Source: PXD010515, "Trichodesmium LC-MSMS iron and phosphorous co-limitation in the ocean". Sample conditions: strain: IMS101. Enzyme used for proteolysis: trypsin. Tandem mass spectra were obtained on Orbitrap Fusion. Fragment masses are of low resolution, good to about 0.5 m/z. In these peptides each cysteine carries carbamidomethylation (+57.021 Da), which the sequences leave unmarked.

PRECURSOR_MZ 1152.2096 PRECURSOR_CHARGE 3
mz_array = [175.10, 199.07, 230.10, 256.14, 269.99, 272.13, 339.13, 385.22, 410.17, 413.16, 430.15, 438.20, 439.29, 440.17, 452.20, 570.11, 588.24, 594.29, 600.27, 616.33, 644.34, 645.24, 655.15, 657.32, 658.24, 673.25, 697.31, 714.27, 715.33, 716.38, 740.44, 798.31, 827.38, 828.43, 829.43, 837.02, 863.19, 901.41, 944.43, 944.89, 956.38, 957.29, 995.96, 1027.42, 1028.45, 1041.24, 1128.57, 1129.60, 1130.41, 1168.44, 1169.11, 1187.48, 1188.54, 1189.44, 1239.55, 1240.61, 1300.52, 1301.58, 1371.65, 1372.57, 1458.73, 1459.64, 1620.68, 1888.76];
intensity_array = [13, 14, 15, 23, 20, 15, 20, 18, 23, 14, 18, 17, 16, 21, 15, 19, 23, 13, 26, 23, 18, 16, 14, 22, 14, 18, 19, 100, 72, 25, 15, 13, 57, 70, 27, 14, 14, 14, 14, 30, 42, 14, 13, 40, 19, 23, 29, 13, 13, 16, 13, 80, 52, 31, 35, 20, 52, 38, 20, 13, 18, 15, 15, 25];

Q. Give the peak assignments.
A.
mz,ion
175.10,y1
600.27,y4
657.32,y5
714.27,y6
827.38,y7
956.38,y8
1027.42,y9
1187.48,y10
594.29,y10 2+
1300.52,y11
1371.65,y12
1458.73,y13
944.89,y17 2+
644.34,b6
828.43,b8
1128.57,b11
272.13,y2-H2O
616.33,a6
697.31,b7-H2O or y6-NH3
829.43,b8 iso1
957.29,y8 iso1
1028.45,y9 iso1
1129.60,b11 iso1
1188.54,y10 iso1
1301.58,y11 iso1
1372.57,y12 iso1
1459.64,y13 iso1

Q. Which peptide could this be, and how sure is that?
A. MKEAALAIANDPAGITPGDCSALCAEIGGYFDR
Posterior probability: 99%
Close rivals: -